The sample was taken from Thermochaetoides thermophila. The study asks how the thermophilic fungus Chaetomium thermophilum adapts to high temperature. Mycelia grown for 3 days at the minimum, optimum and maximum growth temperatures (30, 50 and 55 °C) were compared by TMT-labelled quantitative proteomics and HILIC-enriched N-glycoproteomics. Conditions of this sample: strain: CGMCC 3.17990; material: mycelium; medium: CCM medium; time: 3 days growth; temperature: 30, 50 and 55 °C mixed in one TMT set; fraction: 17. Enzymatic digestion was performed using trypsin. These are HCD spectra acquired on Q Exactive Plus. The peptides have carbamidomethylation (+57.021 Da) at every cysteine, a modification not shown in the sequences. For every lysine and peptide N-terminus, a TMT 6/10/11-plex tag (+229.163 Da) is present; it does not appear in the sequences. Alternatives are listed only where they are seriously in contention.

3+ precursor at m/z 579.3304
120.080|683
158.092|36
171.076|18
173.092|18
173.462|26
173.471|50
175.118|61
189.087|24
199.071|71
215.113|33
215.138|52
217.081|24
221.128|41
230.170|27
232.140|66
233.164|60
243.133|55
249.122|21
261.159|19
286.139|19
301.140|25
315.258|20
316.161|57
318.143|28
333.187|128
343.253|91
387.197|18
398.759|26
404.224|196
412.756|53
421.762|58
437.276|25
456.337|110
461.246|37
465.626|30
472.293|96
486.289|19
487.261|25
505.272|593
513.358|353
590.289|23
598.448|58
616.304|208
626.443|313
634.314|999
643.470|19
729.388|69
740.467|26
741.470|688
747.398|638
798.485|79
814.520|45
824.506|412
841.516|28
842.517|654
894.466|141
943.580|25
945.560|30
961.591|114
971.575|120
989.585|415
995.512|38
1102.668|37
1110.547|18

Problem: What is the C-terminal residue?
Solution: Arginine, symbol R.

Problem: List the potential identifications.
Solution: LLGIDTFIETATGR
Posterior probability: 99%

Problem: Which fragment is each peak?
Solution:
634.314 → y6
741.470 → b5
120.080 → Imm-F
842.517 → b6
747.398 → y7
505.272 → y5
989.585 → b7
824.506 → b6-H2O
513.358 → b3
626.443 → b4
616.304 → y6-H2O
404.224 → y4
894.466 → y8
333.187 → y3
971.575 → b7-H2O
961.591 → a7
456.337 → b2
343.253 → b1
199.071 → internal DT-H2O
729.388 → y7-H2O
232.140 → y2
175.118 → y1
233.164 → internal FI-CO
598.448 → a4
316.161 → y3-NH3
243.133 → internal IE
215.138 → internal IE-CO
814.520 → a6
221.128 → internal TF-CO
995.512 → y9
1102.668 → b8
158.092 → y1-NH3
215.113 → y2-NH3
230.170 → cleaved tag
487.261 → y5-H2O
189.087 → internal DT-CO
217.081 → internal DT
249.122 → internal TF
315.258 → a1
261.159 → internal FI
286.139 → internal GID
173.092 → internal TA
387.197 → y4-NH3
1110.547 → y10

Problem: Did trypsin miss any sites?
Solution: There are none.

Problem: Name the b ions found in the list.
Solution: b1, b2, b3, b4, b5, b6, b7 and b8.

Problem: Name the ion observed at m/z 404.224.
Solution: The peak at m/z 404.224 is assigned to y4, which represents the last 4 residues (ATGR), charge 1+.

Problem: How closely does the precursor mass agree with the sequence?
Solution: With a calculated m/z of 579.3312, the error comes to -1.4 ppm.